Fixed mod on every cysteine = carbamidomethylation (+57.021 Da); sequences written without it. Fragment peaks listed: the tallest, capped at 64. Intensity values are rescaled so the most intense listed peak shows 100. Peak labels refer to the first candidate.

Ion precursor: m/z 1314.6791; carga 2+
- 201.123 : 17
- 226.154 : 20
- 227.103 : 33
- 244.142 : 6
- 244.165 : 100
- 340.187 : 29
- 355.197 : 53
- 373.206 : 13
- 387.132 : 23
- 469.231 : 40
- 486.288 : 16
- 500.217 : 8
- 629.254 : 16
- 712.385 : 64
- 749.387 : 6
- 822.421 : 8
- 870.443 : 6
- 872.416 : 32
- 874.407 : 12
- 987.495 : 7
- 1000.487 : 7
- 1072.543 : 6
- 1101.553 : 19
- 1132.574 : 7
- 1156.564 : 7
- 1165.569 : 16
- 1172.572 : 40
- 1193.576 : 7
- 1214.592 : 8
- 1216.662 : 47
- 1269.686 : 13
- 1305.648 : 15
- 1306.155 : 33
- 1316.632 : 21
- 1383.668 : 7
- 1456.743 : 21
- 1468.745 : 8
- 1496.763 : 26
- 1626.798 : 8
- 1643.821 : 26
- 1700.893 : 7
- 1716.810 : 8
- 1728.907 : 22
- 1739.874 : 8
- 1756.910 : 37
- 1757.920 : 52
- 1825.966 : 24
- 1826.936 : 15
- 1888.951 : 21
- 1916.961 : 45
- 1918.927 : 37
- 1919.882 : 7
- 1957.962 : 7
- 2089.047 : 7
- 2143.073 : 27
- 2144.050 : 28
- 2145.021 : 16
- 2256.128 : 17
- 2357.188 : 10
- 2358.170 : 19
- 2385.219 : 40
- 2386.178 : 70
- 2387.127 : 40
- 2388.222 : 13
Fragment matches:
ion	m/z
b2+	201.123
y2-H2O+	226.154
int. PE	227.103
int. SR	244.142
y2+	244.165
int. PEI	340.187
y3-H2O+	355.197
y3+	373.206
int. CPE	387.132
int. PEIE	469.231
y4+	486.288
int. LCPE	500.217
y6+	712.385
b14++	822.421
b15-NH3++	870.443
y7+	872.416
y9+	1132.574
y19-NH3++	1156.564
b10+	1172.572
y20++	1214.592
precursor-H2O++	1305.648
precursor-NH3++	1306.155
b12+	1383.668
y12+	1456.743
b13+	1496.763
b14-NH3+	1626.798
b14+	1643.821
a15+	1728.907
b15-NH3+	1739.874
b15+	1756.910
b15+ M+1	1757.920
a16+	1888.951
b16+	1916.961
b18+	2143.073
b19+	2256.128
Proposed peptides:
1. SLVQNNCLSRPNIFLCPEIEPK: 90%
Chemical formula: C114H186N32O35S2 | Calculated mass: 2627.3200 Da | Mass error: +9.0 ppm | Share of listed intensity explained: 63% | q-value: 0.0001 | Source protein: SWI/SNF complex subunit SMARCC2 (SMARCC2, Q8TAQ2) | Taxon: Homo sapiens

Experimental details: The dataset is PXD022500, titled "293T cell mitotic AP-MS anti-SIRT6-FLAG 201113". The biological material was derived from Homo sapiens. Sample conditions: strain: HEK293T; material: cells; treatment: paclitaxel (mitotic arrest); time: mitosis; medium: DMEM with 10% fetal bovine serum; extract: anti-FLAG immunoprecipitation, in-gel digest. Protein digestion was performed with trypsin. Measured on Q Exactive HF (HCD).